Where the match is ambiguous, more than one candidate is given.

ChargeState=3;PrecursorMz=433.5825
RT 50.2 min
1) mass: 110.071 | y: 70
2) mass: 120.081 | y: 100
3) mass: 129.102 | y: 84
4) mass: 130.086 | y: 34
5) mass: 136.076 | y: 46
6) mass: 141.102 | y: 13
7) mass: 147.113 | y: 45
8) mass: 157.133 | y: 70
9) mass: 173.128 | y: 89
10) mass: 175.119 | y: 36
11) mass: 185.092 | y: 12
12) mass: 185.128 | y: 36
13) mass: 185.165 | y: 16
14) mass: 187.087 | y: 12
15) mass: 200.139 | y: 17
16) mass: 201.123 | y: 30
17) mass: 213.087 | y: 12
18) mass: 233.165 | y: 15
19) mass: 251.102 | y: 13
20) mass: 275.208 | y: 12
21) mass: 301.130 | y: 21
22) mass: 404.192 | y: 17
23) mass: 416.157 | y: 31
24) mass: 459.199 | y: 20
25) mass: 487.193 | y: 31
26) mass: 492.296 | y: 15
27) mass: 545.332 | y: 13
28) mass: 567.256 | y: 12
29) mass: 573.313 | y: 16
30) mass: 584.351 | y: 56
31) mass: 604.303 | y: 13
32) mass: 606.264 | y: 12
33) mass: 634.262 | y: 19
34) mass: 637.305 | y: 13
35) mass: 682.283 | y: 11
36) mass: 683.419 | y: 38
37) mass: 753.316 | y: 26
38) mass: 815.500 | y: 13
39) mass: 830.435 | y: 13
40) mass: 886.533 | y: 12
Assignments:
- 147.113: y_1
- 275.208: y_2
- 815.500: y_7
- 886.533: y_8
- 492.296: y_9++
- 201.123: b_2
- 129.102: y_1-H2O
- 130.086: y_1-NH3
- 173.128: a_2
ID: SIDPAAQDLIKK (prob. 99%)
Mods: none
Formula: C57H99N15O19
Theoretical neutral mass: 1297.7242 Da
Cleavages seen: 6 of 11
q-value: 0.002
Measured neutral mass: 1297.726 Da
Order not shown by the fragments: S1-I2, A6-I10

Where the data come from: The protease used was trypsin. Spectra were acquired by HCD fragmentation; the instrument was Orbitrap Exploris 480.